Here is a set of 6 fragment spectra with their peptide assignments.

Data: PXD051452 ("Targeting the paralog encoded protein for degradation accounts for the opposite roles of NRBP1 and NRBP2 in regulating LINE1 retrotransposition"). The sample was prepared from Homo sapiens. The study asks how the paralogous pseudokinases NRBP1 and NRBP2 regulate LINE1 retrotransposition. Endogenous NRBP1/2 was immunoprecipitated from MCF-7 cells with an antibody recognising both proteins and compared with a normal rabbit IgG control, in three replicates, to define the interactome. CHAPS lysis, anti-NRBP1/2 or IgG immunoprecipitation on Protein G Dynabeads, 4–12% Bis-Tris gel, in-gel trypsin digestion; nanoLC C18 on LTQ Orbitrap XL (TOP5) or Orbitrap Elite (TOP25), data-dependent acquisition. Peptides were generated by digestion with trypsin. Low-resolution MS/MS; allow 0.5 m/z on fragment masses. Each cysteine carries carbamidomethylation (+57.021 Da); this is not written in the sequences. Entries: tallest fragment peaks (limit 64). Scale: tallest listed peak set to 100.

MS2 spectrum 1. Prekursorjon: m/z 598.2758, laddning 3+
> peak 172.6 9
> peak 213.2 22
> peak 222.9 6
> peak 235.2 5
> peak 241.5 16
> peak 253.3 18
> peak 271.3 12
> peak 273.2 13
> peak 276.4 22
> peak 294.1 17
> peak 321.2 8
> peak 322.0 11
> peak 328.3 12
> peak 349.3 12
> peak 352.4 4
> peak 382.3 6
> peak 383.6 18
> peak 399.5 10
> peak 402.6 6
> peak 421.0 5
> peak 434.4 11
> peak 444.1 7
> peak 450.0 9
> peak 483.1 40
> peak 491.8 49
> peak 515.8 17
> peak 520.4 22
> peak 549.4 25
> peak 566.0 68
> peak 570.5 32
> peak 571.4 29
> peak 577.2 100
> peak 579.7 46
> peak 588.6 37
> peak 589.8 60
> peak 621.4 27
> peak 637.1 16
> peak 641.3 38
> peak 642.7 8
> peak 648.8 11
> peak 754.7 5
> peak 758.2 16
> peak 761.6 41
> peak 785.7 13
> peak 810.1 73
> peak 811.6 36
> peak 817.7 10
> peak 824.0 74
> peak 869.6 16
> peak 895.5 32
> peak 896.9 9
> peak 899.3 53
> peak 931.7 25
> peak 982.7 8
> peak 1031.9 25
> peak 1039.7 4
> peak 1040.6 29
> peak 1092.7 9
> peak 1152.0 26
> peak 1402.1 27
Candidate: M[Oxidation]DFKEDLSGIAEM[Oxidation]FK (confidence 99%)
Modifications: oxidation on M1 and oxidation on M13
Error: -0.2 ppm
Explained intensity: 32%
Protein match: Proliferation marker protein Ki-67 (MKI67, P46013)
Protein's organism: Homo sapiens
Annotation: a2 235.2, y2-H2O 276.4, y2 294.1, y5^2 321.2, a3 382.3, y8^2 450.0, b8-H2O^2 483.1, b8^2 491.8, b9^2 or b4-H2O 520.4, y14^3 549.4, y4 570.5, b10^2 577.2, y5 641.3, y6 754.7, y7 811.6, b7 895.5, b8 982.7, b9 1039.7

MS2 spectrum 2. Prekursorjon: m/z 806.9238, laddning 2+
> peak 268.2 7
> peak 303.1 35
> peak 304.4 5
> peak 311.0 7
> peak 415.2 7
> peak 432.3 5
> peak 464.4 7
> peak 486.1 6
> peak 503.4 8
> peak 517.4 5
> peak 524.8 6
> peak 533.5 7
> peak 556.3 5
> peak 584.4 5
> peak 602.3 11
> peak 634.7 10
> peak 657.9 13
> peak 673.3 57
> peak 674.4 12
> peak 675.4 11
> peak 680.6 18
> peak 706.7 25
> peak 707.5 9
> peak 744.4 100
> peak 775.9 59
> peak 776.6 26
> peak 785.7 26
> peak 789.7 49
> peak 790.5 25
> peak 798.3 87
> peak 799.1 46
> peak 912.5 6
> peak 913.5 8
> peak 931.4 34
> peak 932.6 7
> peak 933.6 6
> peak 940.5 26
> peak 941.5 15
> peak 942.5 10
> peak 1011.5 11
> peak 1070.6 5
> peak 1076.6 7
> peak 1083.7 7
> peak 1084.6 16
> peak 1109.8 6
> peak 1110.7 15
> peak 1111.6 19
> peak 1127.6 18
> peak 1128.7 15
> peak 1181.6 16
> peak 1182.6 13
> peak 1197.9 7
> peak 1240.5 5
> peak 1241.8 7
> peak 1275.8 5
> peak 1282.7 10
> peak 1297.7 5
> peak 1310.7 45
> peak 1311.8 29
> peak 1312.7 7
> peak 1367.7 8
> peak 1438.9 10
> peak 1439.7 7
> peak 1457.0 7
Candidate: LANGLGREEAVAEGAR (confidence 99%)
Modifications: none
Error: +0.1 ppm
Explained intensity: 49%
Protein match: Interferon regulatory factor 2-binding protein 1 (IRF2BP1, Q8IU81)
Protein's organism: Homo sapiens
Annotation: y3 303.1, y4-NH3 415.2, y4 432.3, y5-NH3 486.1, y5 503.4, y6-H2O 584.4, y6 602.3, y13^2 657.9, y7 673.3, y7 iso1 674.4, p-H2O^2 798.3, a9 912.5, y9-H2O 913.5, y9 931.4, y9 iso1 932.6, b9 940.5, b9 iso1 941.5, b10 1011.5, y10-NH3 1070.6, b11 1110.7, y11-NH3 1127.6, y11-NH3 iso1 1128.7, b12 1181.6, b12 iso1 1182.6, a13 1282.7, y13-NH3 1297.7, b13 1310.7, b13 iso1 1311.8, b14 1367.7, b15 1438.9, b15 iso1 1439.7

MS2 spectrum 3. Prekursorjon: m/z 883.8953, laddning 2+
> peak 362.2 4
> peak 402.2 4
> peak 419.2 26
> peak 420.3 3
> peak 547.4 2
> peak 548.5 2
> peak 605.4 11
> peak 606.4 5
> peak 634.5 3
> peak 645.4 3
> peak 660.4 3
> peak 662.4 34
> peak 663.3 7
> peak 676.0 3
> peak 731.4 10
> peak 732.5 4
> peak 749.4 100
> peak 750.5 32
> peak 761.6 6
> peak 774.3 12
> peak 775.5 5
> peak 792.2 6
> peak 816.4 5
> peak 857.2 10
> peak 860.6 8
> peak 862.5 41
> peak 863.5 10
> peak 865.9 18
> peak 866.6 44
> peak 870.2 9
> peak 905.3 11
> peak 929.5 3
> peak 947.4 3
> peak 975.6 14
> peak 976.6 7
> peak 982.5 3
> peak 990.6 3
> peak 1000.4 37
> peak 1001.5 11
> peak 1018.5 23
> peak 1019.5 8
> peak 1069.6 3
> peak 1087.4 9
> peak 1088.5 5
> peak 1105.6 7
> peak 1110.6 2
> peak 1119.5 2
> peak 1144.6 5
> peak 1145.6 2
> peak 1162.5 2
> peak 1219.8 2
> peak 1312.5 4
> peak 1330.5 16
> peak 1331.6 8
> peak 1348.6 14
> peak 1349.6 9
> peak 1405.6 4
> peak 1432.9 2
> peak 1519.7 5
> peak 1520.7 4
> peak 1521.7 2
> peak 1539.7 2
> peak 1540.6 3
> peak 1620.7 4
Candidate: EECKSPKAECWSQK (confidence 90%)
Modifications: only the fixed ones
Error: -0.2 ppm
Explained intensity: 16%
Protein match: 5'-3' exoribonuclease 1 (XRN1, Q8IZH2)
Protein's organism: Homo sapiens
Annotation: y3 362.2, b3 419.2, b3 iso1 420.3, b4 547.4, y4 548.5, b5 634.5, b6 731.4, b6 iso1 732.5, y8-H2O 1018.5, y11 1348.6, y11 iso1 1349.6, b11 1405.6

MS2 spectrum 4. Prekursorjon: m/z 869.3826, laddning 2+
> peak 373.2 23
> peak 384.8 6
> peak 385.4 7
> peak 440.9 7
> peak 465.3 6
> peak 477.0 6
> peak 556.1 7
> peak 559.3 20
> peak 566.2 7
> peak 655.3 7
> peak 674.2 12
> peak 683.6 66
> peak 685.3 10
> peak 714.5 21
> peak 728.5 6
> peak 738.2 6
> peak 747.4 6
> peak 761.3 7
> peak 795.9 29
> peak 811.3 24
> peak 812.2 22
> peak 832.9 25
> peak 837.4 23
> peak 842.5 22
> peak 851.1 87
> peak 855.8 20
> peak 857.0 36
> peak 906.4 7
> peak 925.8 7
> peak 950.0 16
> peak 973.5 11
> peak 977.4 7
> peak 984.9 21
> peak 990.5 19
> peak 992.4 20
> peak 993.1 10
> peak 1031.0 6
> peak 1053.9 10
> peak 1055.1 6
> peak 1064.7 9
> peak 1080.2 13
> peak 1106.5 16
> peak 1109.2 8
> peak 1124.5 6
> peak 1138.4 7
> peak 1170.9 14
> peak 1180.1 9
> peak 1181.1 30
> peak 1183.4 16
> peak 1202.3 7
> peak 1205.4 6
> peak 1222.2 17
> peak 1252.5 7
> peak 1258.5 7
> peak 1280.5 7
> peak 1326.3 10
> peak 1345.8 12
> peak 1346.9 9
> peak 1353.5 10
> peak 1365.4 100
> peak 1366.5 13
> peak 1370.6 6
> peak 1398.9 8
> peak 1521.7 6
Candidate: CPPGM[Oxidation]DNVLDYGLDR (confidence 90%)
Modifications: oxidation on M5
Error: +0.5 ppm
Explained intensity: 21%
Protein match: Regulator of G-protein signaling 9 (RGS9, O75916)
Protein's organism: Homo sapiens
Annotation: y3-H2O 385.4, b5 559.3, b6 674.2, y12-H2O^2 683.6, y6 738.2, y7 851.1, y9 1064.7

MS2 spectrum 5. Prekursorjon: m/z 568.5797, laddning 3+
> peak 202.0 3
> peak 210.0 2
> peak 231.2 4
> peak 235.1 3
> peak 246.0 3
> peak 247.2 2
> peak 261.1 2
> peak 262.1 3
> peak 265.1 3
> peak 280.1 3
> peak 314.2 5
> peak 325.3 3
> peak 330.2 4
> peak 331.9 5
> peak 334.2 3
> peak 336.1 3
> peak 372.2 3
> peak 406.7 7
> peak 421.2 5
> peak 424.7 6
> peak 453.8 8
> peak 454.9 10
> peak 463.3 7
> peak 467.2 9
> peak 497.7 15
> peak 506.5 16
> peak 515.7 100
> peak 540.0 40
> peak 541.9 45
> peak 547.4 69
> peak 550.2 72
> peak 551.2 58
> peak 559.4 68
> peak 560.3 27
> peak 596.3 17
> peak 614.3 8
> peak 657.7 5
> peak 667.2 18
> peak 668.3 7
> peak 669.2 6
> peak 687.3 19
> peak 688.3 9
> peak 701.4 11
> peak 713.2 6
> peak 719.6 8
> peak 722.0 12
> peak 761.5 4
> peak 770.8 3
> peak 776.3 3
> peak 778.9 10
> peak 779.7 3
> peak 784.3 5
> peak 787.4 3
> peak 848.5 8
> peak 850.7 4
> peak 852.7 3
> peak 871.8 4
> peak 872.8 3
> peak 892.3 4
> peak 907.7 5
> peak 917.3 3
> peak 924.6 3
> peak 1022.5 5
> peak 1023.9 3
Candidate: M[Oxidation]NEEM[Oxidation]EKIAEYER (confidence 90%)
Modifications: oxidation on M1 and oxidation on M5
Error: -0.3 ppm
Explained intensity: 11%
Protein match: Coiled-coil domain-containing protein 9 (CCDC9, Q9Y3X0)
Protein's organism: Homo sapiens
Annotation: b2 262.1, b7-H2O^2 453.8, y7^2 454.9, y3 467.2, y4 596.3, y5 or b5 667.2, y11^2 722.0, y12^2 778.9

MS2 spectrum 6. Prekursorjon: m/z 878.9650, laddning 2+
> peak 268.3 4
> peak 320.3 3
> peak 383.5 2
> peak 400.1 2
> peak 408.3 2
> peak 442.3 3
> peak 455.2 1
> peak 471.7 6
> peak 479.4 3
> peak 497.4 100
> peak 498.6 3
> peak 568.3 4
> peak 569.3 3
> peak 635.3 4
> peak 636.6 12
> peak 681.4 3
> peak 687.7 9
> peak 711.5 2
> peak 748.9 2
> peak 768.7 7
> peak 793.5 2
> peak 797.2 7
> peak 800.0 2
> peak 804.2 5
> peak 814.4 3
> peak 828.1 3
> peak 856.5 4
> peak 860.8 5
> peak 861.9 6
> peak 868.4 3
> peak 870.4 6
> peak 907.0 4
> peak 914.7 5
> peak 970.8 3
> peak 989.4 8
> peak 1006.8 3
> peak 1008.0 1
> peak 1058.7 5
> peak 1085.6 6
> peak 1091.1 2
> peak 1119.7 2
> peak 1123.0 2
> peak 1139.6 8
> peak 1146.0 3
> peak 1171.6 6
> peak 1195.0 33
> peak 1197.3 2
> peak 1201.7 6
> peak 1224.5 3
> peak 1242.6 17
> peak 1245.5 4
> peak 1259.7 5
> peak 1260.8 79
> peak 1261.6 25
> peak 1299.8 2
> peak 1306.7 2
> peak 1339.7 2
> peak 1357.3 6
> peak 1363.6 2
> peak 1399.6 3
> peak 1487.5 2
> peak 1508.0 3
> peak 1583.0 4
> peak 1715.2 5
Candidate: ALRRALM[Oxidation]TSHGSVEGR (confidence 85%)
Modifications: oxidation on M7
Error: -0.4 ppm
Explained intensity: 51%
Protein match: Protein ECT2 (ECT2, Q9H8V3)
Protein's organism: Homo sapiens
Annotation: y4-H2O 442.3, b4-H2O 479.4, b4 497.4, b5 568.3, b6 681.4, y11-H2O 1171.6, y12-H2O 1242.6, y12 1260.8, y12 iso1 1261.6, y13-NH3 1399.6, b15 1583.0